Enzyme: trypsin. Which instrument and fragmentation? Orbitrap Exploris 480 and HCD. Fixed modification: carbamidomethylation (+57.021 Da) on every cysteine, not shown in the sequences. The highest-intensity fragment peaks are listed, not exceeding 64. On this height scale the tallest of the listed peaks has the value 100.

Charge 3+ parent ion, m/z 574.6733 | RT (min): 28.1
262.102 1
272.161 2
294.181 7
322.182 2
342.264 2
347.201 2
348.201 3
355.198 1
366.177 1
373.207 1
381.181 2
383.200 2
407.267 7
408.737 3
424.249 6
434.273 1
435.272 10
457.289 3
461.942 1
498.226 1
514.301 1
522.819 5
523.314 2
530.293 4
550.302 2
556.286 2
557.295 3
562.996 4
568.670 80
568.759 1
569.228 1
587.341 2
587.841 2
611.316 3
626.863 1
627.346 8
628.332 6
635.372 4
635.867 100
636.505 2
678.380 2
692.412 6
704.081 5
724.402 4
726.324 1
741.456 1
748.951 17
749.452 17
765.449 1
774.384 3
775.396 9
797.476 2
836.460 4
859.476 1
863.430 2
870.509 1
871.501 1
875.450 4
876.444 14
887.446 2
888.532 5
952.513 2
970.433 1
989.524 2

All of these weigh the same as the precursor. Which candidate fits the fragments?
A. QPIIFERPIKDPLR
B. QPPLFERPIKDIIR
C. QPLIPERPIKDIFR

Option C, QPLIPERPIKDIFR.

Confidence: secure
Peak labels: 435.272 is y(3), 550.302 is y(4), 888.532 is y(7), 587.341 is y(9)++, 635.867 is y(10)++, 692.412 is y(11)++, 461.942 is y(11)+++, 748.951 is y(12)++, 797.476 is y(13)++, 678.380 is b(6), 522.819 is b(9)++, 870.509 is y(7)-H2O, 871.501 is y(7)-NH3, 626.863 is y(10)-H2O++, 627.346 is y(10)-NH3++, 434.273 is b(4)-H2O, 408.737 is b(7)-H2O++, 514.301 is b(9)-NH3++, 635.372 is b(11)-H2O++, 765.449 is b(13)-H2O++, 568.670 is parent-H2O+++, 587.841 is y(9)++ isotope, 749.452 is y(12)++ isotope